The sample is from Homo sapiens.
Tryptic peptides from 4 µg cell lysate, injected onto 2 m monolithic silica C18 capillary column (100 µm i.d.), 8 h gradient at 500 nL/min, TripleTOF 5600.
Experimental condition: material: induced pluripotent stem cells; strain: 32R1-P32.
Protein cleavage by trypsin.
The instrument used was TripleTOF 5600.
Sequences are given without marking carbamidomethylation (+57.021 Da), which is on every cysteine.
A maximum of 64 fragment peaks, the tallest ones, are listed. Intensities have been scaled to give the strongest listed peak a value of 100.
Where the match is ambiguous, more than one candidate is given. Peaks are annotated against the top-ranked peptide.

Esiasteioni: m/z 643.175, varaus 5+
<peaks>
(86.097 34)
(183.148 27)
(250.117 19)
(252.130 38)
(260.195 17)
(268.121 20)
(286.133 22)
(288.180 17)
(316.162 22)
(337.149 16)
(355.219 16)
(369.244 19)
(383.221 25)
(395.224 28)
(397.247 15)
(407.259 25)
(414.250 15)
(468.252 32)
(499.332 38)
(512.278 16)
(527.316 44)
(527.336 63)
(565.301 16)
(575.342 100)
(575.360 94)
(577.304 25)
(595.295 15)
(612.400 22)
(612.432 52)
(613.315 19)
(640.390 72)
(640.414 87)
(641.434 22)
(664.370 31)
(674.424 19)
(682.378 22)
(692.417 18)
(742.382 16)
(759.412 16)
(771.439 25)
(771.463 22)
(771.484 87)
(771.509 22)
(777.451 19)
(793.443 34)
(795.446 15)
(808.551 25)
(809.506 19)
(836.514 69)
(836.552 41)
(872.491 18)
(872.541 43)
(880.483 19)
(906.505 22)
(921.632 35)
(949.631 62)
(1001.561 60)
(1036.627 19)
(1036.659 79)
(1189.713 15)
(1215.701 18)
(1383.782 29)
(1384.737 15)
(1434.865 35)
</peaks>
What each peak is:
y2: 260.195
y3: 407.259
y5: 575.360
y5(2+): 288.180
y6: 674.424
y7: 771.484
y8: 872.541
y9: 1001.561
y11: 1215.701
y13: 1383.782
b4: 414.250
b5: 527.336
b6: 640.414
b7(2+): 369.244
b8: 836.552
b9: 949.631
b10: 1036.659
b14: 1434.865
a9: 921.632
internal PVLS: 397.247
internal PATLE: 512.278
L/I immonium: 86.097
Sequence: RLGSLLPVLSPTSLPSPLPATLETPVPAFLK, near certain, 99%
Modifications: none
Chemical formula: C151H251N35O41
Monoisotopic mass: 3210.8632 Da
Backbone bonds with an ion: 17 of 30
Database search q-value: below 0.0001
Source protein: Nestin (NES, P48681)
Position in protein: 343-373
Species: Homo sapiens
Measured neutral mass: 3210.839 Da
Residues whose order the peaks leave open: R1-S4, P11-L14, P15-L18, P19-A20, T21-L22, P27-A28, L30-K31